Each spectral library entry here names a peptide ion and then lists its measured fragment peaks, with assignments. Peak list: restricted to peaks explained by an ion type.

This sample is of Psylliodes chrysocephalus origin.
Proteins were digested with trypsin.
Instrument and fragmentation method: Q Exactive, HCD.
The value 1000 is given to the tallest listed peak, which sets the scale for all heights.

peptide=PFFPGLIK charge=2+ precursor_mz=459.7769
(70.066, 1000)[imm P]  (84.081, 127)[imm K-NH3]  (86.097, 944)[imm L/I]  (120.081, 126)[imm F]  (127.087, 160)[int(PG-CO)]
(129.102, 132)[y1-H2O]  (130.086, 100)[y1-NH3]  (147.113, 250)[y1]  (155.082, 27)[int(PG)]  (217.134, 552)[a2]
(242.185, 17)[y2-H2O]  (245.128, 394)[b2]  (260.197, 107)[y2]  (268.166, 171)[int(PGL)]  (284.196, 27)[int(GLI)]
(302.149, 16)[int(FPG)]  (373.280, 32)[y3]  (381.251, 59)[int(PGLI)]  (392.195, 79)[b3]  (415.234, 40)[int(FPGL)]
(430.300, 36)[y4]  (527.356, 277)[y5]  (546.270, 32)[b5]  (631.360, 30)[a6]  (659.352, 35)[b6]
(674.422, 190)[y6]  (821.491, 114)[y7]
Probability correct: 99%

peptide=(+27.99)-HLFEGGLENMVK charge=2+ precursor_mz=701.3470
(104.053, 98)[imm M]  (110.072, 227)[imm H]  (120.081, 86)[imm F]  (129.102, 124)[y1-H2O]  (130.086, 94)[y1-NH3]
(138.066, 45)[a1]  (147.113, 198)[y1]  (166.061, 1000)[b1]  (228.134, 113)[int(GGL)]  (244.092, 58)[int(EN)]
(246.181, 110)[y2]  (251.150, 284)[a2]  (279.145, 831)[b2]  (377.222, 59)[y3]  (398.217, 73)[a3]
(408.200, 42)[b3-H2O]  (426.213, 156)[b3]  (491.265, 111)[y4]  (527.259, 42)[a4]  (555.256, 133)[b4]
(620.308, 48)[y5]  (669.301, 59)[b6]  (692.340, 357)[prec-H2O^2]  (790.416, 65)[y7]  (847.434, 289)[y8]
(911.423, 64)[b8]  (958.470, 45)[y9-H2O]  (976.474, 217)[y9]  (1007.452, 48)[b9-H2O]  (1025.465, 97)[b9]
(1123.545, 379)[y10]  (1156.510, 50)[b10]  (1236.628, 74)[y11]
Probability correct: 85%